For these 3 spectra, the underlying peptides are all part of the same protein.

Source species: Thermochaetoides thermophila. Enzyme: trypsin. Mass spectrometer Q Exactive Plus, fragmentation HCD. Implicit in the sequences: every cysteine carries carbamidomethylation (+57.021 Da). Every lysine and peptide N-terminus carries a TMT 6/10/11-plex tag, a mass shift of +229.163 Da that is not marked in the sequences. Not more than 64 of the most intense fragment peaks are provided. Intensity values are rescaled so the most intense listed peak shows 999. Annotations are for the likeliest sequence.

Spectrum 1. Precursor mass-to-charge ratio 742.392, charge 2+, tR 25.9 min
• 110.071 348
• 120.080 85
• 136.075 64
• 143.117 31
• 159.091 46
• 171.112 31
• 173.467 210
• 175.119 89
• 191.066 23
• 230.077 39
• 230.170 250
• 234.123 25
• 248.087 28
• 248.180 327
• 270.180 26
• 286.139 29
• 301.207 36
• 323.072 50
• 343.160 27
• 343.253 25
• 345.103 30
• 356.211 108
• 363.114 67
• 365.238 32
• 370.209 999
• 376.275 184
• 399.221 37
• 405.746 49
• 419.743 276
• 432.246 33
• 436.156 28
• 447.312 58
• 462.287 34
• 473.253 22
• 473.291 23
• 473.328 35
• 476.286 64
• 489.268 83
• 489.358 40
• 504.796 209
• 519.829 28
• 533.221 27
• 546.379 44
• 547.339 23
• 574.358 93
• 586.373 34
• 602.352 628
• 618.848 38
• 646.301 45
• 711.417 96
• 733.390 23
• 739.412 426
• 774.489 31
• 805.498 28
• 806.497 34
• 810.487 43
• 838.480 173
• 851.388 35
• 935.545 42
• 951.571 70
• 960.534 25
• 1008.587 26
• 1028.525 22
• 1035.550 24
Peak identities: 191.066: y2 +GD; 248.087: y3 +G; 363.114: y4 +D; 533.221: y6 +GI; 646.301: y7 +I; 301.207: b1 +A; 432.246: b2 +M; 489.268: b3 +G; 602.352: b4 +L; 739.412: b5 +H; 838.480: b6 +V; 419.743: b6²⁺; 951.571: b7 +I; 476.286: b7²⁺; 1008.587: b8 +G; 504.796: b8²⁺; 618.848: b10²⁺ +ID; 230.077: y3-H2O; 345.103: y4-H2O; 574.358: a4; 711.417: a5; 810.487: a6; 733.390: parent-H2O²⁺; 143.117: internal GL-CO; 171.112: internal GL; 270.180: internal VIG; 286.139: internal GID; 343.160: internal GIDG; 399.221: internal IGID; 110.071: imm. H; 230.170: tag ion
Candidate: AMGLHVIGIDGGD - near certain, 99%

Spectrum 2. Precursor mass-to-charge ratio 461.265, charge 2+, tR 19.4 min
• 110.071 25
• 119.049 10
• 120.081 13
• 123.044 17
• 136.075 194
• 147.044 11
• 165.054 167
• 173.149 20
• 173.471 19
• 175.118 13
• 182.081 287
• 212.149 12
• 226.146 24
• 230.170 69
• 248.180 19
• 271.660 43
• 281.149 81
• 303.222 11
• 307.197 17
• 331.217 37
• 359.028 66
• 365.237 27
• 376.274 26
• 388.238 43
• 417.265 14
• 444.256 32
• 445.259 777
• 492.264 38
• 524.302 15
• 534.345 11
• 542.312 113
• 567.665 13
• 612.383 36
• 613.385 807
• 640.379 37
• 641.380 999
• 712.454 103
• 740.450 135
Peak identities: 182.081: y1 +Y; 281.149: y2 +V; 331.217: b1 +T; 388.238: b2 +G; 445.259: b3 +G; 542.312: b4 +P; 641.380: b5 +V; 740.450: b6 +V; 524.302: b4-H2O; 303.222: a1; 417.265: a3; 613.385: a5; 712.454: a6; 136.075: imm. Y; 230.170: tag ion
Candidate: TGGPVVY - near certain, 99%

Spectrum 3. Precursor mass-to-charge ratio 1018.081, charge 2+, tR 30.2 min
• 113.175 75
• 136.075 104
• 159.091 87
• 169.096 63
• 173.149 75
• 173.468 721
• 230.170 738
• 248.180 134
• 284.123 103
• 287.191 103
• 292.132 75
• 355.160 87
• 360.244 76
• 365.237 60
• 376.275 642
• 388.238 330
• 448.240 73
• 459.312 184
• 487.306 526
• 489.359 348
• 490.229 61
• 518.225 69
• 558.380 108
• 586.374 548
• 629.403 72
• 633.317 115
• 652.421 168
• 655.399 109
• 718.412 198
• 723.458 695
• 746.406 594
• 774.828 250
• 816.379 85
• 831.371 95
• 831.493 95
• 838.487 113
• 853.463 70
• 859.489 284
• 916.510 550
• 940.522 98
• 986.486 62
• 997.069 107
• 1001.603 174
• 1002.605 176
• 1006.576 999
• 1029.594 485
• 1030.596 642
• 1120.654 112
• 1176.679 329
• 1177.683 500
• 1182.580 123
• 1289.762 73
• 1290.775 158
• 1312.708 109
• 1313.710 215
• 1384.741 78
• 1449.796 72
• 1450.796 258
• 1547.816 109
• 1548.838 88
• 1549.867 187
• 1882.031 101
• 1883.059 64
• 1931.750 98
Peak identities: 376.275: y1 +K; 489.359: y2 +L; 652.421: y3 +Y; 723.458: y4 +A; 838.487: y5 +N[Deamidated]; 1006.576: y7 +PA; 1176.679: y9 +GL; 1289.762: y10 +I; 1449.796: y11 +C; 287.191: b1 +G; 388.238: b2 +T; 487.306: b3 +V; 586.374: b4 +V; 746.406: b5 +C; 859.489: b6 +I; 916.510: b7 +G; 1029.594: b8 +L; 1312.708: b11 +PAN[Deamidated]; 360.244: a2; 459.312: a3; 558.380: a4; 718.412: a5; 831.493: a6; 1001.603: a8; 169.096: internal PA; 284.123: internal PAN[Deamidated]; 355.160: internal PAN[Deamidated]A; 518.225: internal PAN[Deamidated]AY; 136.075: imm. Y; 230.170: tag ion; 1002.605: a8 isotope
Candidate: GTVVCIGLPAN[Deamidated]AYLK - near certain, 99%

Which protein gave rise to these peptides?
alcohol dehydrogenase (CTHT_0004620, G0RXX4, Chaetomium thermophilum).

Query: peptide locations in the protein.
TGGPVVY (18-24), AMGLHVIGIDGGD (196-208), GTVVCIGLPANAYLK (269-283).

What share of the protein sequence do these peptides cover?
Out of 353 residues, 35; that is 10%.